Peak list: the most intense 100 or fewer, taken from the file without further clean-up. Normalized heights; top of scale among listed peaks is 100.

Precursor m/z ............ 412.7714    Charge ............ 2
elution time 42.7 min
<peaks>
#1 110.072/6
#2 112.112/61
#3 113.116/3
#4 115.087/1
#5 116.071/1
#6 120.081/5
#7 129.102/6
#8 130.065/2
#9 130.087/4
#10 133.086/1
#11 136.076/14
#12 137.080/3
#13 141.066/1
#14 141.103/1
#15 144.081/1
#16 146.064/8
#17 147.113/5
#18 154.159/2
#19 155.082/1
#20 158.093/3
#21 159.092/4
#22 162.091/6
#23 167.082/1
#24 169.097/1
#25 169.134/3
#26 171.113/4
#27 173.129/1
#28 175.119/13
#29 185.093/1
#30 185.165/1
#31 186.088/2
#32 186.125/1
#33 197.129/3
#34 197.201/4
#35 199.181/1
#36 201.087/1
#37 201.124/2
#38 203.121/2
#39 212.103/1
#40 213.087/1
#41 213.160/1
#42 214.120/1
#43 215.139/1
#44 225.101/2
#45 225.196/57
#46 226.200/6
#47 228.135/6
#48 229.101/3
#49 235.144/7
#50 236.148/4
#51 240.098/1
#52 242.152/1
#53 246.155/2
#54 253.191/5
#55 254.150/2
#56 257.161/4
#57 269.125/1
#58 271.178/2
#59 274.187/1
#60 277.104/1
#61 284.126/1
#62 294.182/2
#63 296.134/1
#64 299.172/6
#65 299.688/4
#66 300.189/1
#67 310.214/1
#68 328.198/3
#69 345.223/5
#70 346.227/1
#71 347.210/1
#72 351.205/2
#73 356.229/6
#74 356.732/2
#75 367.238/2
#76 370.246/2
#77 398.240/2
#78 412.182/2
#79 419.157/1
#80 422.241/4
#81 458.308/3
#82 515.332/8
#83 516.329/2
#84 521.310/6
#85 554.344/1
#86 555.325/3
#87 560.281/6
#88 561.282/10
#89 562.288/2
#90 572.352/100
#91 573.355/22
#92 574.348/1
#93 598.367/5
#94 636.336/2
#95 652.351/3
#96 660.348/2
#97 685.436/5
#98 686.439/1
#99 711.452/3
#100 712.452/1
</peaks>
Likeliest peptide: [Delta:H(2)C(2)]-LLGGLAVR, 80%
Neutral mass: 823.528 Da
What each peak is: 112.11 [a1]; 113.12 [a1 13C]; 158.09 [y1-NH3]; 171.11 [int(LG)]; 175.12 [y1]; 225.20 [a2]; 226.20 [a2 13C]; 228.14 [int(LGG)]; 242.15 [int(GLA)]; 253.19 [b2]; 257.16 [y2-NH3]; 274.19 [y2]; 299.17 [int(GGLA)]; 310.21 [b3]; 328.20 [y3-NH3]; 345.22 [y3]; 346.23 [y3 13C]; 367.24 [b4]; 458.31 [y4]; 515.33 [y5]; 555.33 [y6-NH3]; 572.35 [y6]; 573.36 [y6 13C]; 685.44 [y7]; 686.44 [y7 13C]

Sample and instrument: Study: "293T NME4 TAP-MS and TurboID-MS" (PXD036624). Source organism: Homo sapiens. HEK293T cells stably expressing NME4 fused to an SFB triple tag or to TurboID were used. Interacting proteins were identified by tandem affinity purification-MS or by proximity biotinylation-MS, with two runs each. The sample: strain: HEK293T; material: cells; treatment: bait: NME4. The digesting enzyme was trypsin. For these measurements the instrument was Q Exactive HF and fragmentation was done by HCD.